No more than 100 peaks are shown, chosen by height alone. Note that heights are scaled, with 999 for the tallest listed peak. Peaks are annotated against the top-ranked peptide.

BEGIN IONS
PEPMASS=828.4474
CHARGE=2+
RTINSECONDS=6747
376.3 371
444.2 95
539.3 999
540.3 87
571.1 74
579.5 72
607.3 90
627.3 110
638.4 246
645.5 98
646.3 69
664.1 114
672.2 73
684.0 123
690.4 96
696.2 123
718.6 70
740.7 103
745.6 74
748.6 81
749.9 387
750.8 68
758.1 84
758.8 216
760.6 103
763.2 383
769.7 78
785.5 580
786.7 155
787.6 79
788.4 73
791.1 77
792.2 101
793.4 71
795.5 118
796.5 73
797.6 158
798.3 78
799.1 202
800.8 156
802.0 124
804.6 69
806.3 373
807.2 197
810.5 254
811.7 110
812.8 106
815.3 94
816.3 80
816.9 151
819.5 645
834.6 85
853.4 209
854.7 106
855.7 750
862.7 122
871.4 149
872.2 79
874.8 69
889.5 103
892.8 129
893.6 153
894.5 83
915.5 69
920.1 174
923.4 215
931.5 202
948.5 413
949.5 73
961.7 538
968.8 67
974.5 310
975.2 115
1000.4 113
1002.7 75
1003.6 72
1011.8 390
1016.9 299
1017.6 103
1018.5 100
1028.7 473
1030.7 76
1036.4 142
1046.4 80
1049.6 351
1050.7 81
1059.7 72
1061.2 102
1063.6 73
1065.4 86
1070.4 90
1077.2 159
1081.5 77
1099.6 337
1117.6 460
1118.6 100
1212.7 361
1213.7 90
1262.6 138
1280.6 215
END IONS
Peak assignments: y1 376.3, y2 539.3, y3 638.4, y4 785.5, y5 948.5, y6 1049.6, y7 1212.7, b4 444.2, b5 607.3, b7 871.4, b9 1117.6, b10 1280.6, b6-H2O 690.4, b7-H2O 853.4, b9-H2O 1099.6, b10-H2O 1262.6, p-H2O²⁺ 819.5, y2 isotope 540.3, b7 isotope 872.2, y5 isotope 949.5, y6 isotope 1050.7, b9 isotope 1118.6, y7 isotope 1213.7
Assignment: TTQIYTYFVYK[TMT6plex]
Estimated confidence: 99%
Close rivals: -
Formula: C78[13C]4H119N14[15N]O21 | Monoisotopic mass: 1654.8810 Da | Precursor error: -0.4 ppm | Bond coverage: 7 of 10 | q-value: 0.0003 | Protein match: Translocation protein SEC63 homolog (SEC63, Q9UGP8) | Measured neutral mass: 1654.880 Da | Stretches of unproven order: T1-I4

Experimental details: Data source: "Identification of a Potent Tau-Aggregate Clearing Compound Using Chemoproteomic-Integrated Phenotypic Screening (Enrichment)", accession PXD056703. Source organism: Homo sapiens. Sample details: strain: SH-SY5Y; material: cell lysate; extract: streptavidin enrichment of probe-labelled proteins. The sample was digested using trypsin. Run on Orbitrap Fusion Lumos, fragmented with CID. Fragment tolerance: 0.5 m/z.